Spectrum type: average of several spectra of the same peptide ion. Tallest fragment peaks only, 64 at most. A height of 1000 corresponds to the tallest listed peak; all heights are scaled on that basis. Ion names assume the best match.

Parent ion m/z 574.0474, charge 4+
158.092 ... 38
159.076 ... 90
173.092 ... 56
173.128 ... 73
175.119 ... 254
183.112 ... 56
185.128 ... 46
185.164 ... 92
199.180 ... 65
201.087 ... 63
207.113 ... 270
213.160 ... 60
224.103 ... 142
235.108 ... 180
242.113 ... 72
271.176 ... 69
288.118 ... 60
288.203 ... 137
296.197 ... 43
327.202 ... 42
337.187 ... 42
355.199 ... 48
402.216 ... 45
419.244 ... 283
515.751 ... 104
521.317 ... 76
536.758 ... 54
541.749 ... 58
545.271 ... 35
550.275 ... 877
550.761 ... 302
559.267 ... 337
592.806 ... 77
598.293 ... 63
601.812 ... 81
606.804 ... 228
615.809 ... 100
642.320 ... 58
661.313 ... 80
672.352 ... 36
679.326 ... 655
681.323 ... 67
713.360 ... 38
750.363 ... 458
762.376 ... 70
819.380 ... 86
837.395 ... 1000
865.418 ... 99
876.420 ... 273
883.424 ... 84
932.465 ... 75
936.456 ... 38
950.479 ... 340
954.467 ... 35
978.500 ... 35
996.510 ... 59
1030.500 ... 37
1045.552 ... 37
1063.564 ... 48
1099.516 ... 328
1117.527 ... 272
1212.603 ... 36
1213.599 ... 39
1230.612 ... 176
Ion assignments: 837.395 (y_7), 679.326 (y_5), 750.363 (y_6), 950.479 (y_8), 559.267 (b_11^2), 1099.516 (b_11-18), 419.244 (y_3), 876.420 (b_8), 1117.527 (b_11), 207.113 (a_2), 175.119 (y_1), 606.804 (b_12-18^2), 235.108 (b_2), 1230.612 (b_12), 224.103 (internal-PGS-18), 288.203 (y_2), 515.751 (b_10^2), 615.809 (b_12^2), 159.076 (internal-SA), 819.380 (y_7-18), 661.313 (y_5-18), 932.465 (y_8-18), 242.113 (internal-PGS), 762.376 (b_7), 271.176 (y_2-17), 201.087 (internal-AE), 288.118 (internal-SAE), 173.092 (internal-AE-28), 1063.564 (y_9), 355.199 (internal-PGSI), 402.216 (y_3-17), 1213.599 (b_12-18 13C), 158.092 (y_1-17), 1030.500 (b_10), 1045.552 (y_9-18), 672.352 (b_13^2), 1212.603 (b_12-18)
Rank 1: YAGQDKVNPGSIILSAEMMLR - almost certain, 99%
Chemical formula: C99H165N27O31S2
Calculated mass: 2292.1606 Da
Share of listed intensity explained: 71%
Cleavages seen: 13 of 20
Protein: Isocitrate dehydrogenase [NADP] (icd, P08200)
Protein positions: 345-365
Protein's organism: Escherichia coli
Order not shown by the fragments: Y1-A2, G3-V7, P9-G10, E17-M18

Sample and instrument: The sample material stems from Escherichia coli. The technique used to fragment the peptides was HCD.